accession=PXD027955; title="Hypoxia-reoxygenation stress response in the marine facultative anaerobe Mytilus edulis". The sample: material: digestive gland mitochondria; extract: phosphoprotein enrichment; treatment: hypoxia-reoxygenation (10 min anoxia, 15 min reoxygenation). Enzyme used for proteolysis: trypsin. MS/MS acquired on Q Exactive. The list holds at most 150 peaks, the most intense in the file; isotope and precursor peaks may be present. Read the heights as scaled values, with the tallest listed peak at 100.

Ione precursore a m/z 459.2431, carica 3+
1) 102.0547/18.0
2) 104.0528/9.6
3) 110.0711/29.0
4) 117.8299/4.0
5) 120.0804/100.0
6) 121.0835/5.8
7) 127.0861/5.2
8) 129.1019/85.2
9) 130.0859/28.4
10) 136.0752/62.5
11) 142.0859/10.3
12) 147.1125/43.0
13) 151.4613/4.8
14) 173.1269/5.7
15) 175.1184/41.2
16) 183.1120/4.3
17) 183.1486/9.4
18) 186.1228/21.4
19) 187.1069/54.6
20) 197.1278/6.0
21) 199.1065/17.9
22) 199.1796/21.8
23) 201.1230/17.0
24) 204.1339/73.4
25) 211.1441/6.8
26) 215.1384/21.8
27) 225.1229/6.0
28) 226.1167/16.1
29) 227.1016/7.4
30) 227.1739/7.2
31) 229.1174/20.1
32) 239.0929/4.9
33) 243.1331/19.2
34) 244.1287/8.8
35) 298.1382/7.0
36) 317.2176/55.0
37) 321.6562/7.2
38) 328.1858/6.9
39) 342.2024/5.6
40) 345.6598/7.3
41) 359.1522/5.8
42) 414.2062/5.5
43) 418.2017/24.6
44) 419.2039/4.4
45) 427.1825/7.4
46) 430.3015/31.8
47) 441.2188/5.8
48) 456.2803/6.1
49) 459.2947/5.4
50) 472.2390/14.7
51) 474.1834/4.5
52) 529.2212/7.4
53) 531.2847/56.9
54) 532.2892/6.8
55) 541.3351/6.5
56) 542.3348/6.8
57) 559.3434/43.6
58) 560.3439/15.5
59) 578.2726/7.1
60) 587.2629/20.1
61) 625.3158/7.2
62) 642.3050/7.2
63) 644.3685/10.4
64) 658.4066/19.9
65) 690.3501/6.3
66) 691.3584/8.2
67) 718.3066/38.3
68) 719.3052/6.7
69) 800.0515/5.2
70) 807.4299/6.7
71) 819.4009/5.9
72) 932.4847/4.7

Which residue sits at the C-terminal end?
That is lysine (K).

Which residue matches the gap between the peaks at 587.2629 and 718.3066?
The gap amounts to 131.0437; the matching residue is methionine (M) at residue mass 131.0405.

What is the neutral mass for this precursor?
1374.707 Da, calculated as (m/z − 1.00728) × 3.

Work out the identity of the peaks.
- 147.1125: y1+ +K
- 204.1339: y2+ +G
- 317.2176: y3+ +L
- 430.3015: y4+ +L
- 559.3434: y5+ +E
- 658.4066: y6+ +V
- 229.1174: b2+ +LD
- 472.2390: b4+ +KD
- 587.2629: b5+ +D
- 718.3066: b6+ +M
- 129.1019: y1-H2O+
- 130.0859: y1-NH3+
- 186.1228: y2-H2O+
- 187.1069: y2-NH3+
- 541.3351: y5-H2O+
- 201.1230: a2+
- 342.2024: internal VEL
- 359.1522: internal DKD
- 474.1834: internal DKDD
- 102.0547: imm(E)
- 104.0528: imm(M)
- 560.3439: y5+ M+1
- 719.3052: b6+ M+1

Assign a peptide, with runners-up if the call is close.
1) LDKDDMVELLGK - confident, 99%